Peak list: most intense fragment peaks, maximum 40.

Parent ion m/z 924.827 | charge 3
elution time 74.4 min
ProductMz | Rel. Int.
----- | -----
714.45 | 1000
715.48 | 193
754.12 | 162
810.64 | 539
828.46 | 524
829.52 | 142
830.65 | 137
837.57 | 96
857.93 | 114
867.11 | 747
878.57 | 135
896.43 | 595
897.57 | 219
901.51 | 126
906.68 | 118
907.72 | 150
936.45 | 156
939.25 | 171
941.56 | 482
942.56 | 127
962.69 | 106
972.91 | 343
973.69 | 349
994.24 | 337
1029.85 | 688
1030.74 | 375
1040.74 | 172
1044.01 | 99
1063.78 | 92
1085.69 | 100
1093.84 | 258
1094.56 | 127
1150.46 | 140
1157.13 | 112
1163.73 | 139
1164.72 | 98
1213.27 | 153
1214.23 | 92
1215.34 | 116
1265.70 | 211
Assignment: VALTEGDPLPPDATELLVINPGSLNAR (weak)
Precursor neutral mass: 2771.459 Da
Fragment ions: 714.45 y7; 828.46 y8; 941.56 y9; 1040.74 y10; 939.25 y18^2; 1044.01 y20^2; 896.43 b9; 754.12 b15^2; 810.64 b16^2; 867.11 b17^2; 972.91 b19^2; 1029.85 b20^2; 878.57 b9-H2O; 907.72 b18-H2O^2; 715.48 y7+i; 829.52 y8+i; 897.57 b9+i; 942.56 y9+i

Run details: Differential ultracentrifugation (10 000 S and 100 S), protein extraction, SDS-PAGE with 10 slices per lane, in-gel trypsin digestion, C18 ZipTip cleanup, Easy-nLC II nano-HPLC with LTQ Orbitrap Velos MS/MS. Sample conditions: run type: fraction series; organism: Methanosaeta and Candidatus Velamenicoccus archaeovorus (enrichment culture); material: cells; medium: methanogenic medium with limonene as carbon source; extract: 10 000 S pellet (10kS cells); fraction: gel slice 01. The sample was digested using trypsin. Acquisition: CID on LTQ Orbitrap Velos. Low-resolution MS/MS; allow 0.5 m/z on fragment masses.